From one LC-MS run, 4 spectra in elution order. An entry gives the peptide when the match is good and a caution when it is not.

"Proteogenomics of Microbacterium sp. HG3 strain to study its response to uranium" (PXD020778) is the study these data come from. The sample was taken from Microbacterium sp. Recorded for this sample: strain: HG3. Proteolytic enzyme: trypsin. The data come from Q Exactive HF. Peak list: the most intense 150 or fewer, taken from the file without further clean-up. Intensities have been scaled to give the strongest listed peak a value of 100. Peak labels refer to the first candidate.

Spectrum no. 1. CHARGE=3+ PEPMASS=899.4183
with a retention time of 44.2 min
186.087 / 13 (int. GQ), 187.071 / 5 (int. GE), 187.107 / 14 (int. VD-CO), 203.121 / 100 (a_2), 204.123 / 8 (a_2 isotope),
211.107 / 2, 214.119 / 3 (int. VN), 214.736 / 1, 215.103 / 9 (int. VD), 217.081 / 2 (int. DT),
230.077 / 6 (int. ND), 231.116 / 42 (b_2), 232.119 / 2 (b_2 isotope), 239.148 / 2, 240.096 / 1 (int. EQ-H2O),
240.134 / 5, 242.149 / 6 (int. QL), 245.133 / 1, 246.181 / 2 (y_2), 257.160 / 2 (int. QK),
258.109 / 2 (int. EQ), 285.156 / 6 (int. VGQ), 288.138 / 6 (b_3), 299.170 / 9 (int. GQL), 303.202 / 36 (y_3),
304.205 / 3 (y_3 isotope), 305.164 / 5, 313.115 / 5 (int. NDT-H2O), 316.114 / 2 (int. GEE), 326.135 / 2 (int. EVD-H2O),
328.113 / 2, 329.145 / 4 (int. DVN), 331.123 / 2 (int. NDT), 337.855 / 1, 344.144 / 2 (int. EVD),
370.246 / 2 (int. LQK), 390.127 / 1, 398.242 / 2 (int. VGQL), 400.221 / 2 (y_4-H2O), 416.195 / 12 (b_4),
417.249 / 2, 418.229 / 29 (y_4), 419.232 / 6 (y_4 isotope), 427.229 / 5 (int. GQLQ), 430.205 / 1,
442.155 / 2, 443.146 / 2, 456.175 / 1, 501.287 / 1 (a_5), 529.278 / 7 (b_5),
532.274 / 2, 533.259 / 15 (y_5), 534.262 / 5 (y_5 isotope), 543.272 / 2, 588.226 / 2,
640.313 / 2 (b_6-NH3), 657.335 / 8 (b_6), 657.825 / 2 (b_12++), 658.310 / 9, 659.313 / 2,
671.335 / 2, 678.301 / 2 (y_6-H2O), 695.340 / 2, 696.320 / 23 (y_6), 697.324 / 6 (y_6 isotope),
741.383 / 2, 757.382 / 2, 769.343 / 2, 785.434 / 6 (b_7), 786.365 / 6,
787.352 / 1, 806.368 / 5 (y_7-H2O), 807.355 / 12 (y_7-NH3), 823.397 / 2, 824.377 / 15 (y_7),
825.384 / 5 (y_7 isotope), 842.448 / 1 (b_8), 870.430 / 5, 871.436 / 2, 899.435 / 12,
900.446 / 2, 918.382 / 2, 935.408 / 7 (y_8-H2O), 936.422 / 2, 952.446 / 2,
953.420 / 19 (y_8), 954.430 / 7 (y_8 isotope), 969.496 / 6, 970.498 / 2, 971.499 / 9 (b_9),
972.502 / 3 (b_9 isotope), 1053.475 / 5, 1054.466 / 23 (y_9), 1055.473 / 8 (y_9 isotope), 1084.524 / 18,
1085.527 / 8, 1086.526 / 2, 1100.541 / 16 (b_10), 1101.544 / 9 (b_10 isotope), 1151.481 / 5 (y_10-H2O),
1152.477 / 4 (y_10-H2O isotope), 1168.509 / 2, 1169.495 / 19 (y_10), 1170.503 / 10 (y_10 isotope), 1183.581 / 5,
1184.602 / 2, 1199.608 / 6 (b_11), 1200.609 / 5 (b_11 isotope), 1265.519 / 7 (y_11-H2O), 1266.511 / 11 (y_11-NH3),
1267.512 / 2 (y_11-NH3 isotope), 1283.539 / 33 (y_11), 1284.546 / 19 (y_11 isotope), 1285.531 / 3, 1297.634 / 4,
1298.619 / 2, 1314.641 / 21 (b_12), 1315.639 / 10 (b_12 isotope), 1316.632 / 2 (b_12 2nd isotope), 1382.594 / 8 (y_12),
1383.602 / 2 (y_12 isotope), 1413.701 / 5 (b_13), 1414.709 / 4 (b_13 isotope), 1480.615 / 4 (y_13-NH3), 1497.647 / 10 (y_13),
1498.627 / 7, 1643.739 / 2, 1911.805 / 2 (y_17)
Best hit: MVGQLQKGEEVDVNDTEQYDN[Deamidated]GVK (0.99)
Calculated mass: 2695.2283 Da; Order not shown by the fragments: M1-V2, V23-K24

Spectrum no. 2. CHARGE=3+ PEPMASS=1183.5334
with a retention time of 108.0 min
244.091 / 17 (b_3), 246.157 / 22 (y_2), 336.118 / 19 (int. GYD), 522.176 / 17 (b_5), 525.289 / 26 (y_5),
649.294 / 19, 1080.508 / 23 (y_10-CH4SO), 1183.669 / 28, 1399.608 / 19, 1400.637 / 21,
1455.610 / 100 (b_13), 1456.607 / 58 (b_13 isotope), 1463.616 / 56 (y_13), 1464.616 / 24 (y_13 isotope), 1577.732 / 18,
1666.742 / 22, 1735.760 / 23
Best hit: DAGYDVADYRDVDPLFGTLGDFDDM[Oxidation]LEAAHAR via the M+2 peak (0.60) or none of these (0.40)

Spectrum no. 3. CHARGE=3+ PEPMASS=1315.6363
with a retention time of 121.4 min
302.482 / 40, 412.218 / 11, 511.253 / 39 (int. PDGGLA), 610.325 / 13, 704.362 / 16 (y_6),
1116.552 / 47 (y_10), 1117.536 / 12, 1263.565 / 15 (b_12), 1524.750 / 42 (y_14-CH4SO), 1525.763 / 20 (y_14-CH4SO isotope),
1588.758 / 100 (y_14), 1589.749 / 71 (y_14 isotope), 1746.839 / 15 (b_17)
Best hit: GGMQPQSFSETLLEGLAPDGGLAVPEVM[Oxidation]PTVDGETLER via the M+1 peak (0.60) or none of these (0.40)

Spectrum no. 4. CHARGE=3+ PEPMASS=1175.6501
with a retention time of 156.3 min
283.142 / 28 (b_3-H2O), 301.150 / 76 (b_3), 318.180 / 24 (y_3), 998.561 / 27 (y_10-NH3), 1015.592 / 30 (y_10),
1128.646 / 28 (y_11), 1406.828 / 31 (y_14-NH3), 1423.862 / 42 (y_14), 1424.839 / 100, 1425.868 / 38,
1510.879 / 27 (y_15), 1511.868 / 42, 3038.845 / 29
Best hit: AQTVSTTAIDPTVAAGAAQFLSPVVLGLQ[Deamidated]ALTINGK (0.40) or AQTVSTTAIDPTVAAGAAQFLSPVVLGLQALTIN[Deamidated]GK (0.10) or none of these (0.50)
The fragments leave the site open.